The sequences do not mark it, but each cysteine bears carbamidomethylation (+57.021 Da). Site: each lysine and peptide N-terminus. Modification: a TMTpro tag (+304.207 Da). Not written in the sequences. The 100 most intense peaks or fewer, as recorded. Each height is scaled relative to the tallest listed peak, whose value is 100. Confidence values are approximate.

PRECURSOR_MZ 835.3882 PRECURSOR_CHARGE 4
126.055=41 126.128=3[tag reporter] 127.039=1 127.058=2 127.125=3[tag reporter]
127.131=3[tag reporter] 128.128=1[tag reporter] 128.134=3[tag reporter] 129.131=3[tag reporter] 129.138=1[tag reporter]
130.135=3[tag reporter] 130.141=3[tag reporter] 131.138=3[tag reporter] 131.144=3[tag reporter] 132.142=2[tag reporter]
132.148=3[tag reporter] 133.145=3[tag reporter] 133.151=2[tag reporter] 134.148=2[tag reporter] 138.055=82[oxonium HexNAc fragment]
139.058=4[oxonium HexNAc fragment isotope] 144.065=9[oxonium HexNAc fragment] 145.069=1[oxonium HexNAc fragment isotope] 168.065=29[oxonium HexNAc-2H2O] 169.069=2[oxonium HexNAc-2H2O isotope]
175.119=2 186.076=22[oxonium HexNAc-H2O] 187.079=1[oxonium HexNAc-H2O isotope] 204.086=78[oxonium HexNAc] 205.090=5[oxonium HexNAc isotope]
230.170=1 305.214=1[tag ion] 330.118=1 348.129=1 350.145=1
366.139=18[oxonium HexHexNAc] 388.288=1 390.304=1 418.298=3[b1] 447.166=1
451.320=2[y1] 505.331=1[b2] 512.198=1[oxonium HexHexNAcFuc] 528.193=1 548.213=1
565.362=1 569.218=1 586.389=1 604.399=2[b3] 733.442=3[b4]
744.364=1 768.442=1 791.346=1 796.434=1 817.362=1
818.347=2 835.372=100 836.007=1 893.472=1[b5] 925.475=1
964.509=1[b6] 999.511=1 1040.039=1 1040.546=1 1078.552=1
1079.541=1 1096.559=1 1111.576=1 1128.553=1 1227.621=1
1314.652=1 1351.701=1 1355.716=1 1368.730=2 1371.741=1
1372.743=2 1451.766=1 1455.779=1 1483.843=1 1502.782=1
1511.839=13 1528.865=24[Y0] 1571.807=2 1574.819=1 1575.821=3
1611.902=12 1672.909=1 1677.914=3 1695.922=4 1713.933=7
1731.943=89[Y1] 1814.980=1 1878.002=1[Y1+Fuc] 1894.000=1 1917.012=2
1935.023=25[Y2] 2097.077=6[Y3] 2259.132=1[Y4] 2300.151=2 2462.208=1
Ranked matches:
* LSVECAN[Glycan:HexNAc5Hex4Fuc1]K (fairly high, 90%)
Modified residues: an N-glycan of composition HexNAc5Hex4Fuc1 on N7; Cleavages seen: 7 of 7; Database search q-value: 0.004; Residues whose order the peaks leave open: none

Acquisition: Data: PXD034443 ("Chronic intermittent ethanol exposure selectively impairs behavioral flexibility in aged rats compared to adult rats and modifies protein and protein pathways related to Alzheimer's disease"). Sample source (organism): Rattus norvegicus. Recorded for this sample: material: hippocampus; time: young adult (8 weeks old at start); tmt mix: ethanol gavage and water gavage rats; fraction: 3. The digest was prepared with trypsin. Acquired on Q Exactive HF.